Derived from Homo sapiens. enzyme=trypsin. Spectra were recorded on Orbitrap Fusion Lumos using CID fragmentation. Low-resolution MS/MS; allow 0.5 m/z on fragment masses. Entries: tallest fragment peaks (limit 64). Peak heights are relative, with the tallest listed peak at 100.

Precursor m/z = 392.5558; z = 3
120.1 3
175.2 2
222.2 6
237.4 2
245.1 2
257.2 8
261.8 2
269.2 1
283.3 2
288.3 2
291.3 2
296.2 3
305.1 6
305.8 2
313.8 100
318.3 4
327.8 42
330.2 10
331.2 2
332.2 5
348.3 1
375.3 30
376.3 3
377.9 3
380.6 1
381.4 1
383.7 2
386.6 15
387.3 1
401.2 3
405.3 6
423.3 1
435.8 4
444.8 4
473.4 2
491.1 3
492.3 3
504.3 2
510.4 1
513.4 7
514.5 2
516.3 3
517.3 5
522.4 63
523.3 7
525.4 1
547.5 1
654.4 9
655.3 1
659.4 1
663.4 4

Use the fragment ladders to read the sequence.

From precursor m/z 392.5558 and charge 3+, the neutral mass comes to 1174.646 Da.

Reading from the C-terminal end, the y series starts at water plus a proton (19.018):
y1 175.2: +156.2 = R
y2 288.3: +113.1 = L/I
y3 375.3: +87.0 = S
y4 522.4: +147.1 = F
From the last y ion to the intact peptide (MH+): 653.3 = a gap, not read here

Series: b; read from: N-terminus; start: a proton (1.007):
b2 517.3: +516.3 = a mass that would fit M + R, or T + W, after taking off the terminal +229.16
b3 654.4: +137.1 = H

Reading, N- to C-terminus: (516.3 Da)HFSLR (unresolved stretches are given as masses). L is written for L/I.

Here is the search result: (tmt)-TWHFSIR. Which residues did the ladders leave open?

(tmt)-TW weighs 516.290, for the gap of 516.3.
The whole peptide comes to 1174.645 Da, against 1174.646 measured.

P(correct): 99%
Annotated peaks: y1 at 175.2, y2 at 288.3, y3 at 375.3, y4 at 522.4, y5++ at 330.2, b2 at 517.3, b3 at 654.4, b3++ at 327.8, b4++ at 401.2, b5++ at 444.8, precursor-H2O+++ at 386.6, F immonium at 120.1, y3 iso1 at 376.3, y4 iso1 at 523.3, b3 iso1 at 655.3